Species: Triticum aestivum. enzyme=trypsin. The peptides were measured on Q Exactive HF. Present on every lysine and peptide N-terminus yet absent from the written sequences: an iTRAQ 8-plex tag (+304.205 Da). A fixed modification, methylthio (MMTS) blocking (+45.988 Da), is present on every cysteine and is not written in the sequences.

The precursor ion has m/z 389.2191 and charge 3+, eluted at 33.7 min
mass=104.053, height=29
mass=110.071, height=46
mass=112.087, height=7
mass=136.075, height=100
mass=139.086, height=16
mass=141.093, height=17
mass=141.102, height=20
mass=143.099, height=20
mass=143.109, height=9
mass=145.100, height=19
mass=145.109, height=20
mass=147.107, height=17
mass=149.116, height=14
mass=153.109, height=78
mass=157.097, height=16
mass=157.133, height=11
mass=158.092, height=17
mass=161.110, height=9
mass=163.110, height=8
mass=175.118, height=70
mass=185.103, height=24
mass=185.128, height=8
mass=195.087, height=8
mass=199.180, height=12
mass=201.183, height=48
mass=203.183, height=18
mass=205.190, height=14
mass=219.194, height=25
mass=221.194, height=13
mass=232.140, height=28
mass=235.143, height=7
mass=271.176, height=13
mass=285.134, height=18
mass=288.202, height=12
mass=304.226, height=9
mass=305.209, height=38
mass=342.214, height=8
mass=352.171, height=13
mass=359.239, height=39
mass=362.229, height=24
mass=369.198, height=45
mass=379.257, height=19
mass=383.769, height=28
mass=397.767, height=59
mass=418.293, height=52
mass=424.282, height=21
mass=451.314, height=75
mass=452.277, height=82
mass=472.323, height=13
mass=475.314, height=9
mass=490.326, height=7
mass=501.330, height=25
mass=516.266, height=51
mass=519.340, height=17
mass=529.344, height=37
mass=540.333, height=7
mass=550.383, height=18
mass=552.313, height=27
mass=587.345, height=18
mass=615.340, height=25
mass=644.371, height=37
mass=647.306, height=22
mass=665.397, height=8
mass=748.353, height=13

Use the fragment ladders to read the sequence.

With a charge of 3+, the precursor at m/z 389.2191 amounts to 1164.635 Da as a neutral molecule.

Start at 19.018 (water plus a proton) and follow the y series from the C-terminus:
y1 175.118: +156.100 = R
y2 232.140: +57.022 = G
y3 369.198: +137.058 = H
y4 516.266: +147.068 = F
y5 647.306: +131.040 = M
y6 748.353: +101.047 = T
Subtracting the last y ion from MH+: 417.29 = L/I with the terminal +304.21

We read the b series from the N-terminus, starting from a proton (1.007):
b1 418.293: +417.286 = L/I with the terminal +304.21
b2 519.340: +101.047 = T

The match is the peptide LTMFHGR. Its calculated mass is 1164.638 Da. Caveat: nothing in these steps tells L from I.

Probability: 99%
Ion assignments: [(175.118, "y(1)"), (232.140, "y(2)"), (369.198, "y(3)"), (185.103, "y(3)^2"), (516.266, "y(4)"), (647.306, "y(5)"), (748.353, "y(6)"), (418.293, "b(1)"), (519.340, "b(2)"), (158.092, "y(1)-NH3"), (352.171, "y(3)-NH3"), (501.330, "b(2)-H2O"), (104.053, "immonium M"), (110.071, "immonium H"), (112.087, "immonium R-NH3")]